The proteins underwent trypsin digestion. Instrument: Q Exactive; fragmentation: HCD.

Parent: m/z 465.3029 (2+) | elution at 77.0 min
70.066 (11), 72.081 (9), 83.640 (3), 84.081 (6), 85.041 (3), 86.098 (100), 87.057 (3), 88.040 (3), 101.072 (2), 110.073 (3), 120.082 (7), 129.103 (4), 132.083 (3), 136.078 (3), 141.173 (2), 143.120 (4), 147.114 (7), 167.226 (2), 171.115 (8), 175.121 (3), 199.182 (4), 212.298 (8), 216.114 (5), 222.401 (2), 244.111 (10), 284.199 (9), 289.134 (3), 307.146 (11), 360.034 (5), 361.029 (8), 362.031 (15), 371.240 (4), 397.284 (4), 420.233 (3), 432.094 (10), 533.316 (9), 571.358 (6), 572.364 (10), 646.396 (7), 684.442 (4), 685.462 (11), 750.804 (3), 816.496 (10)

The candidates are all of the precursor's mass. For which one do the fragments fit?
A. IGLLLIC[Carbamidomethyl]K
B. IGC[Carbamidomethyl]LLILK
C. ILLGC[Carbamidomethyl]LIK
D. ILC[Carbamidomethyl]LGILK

The answer is IGLLLIC[Carbamidomethyl]K, option A. How many b and y ions match? 8 for A, 3 for B, 4 for C and 2 for D.

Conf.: firm, 99%
Interpreted peaks: imm(K-NH3) at 84.081, imm(L/I) at 86.098, y1-H2O at 129.103, a2 at 143.120, y1 at 147.114, b2 at 171.115, b3 at 284.199, y2-H2O at 289.134, y2 at 307.146, b4 at 397.284, y3 at 420.233, y4 at 533.316, y5 at 646.396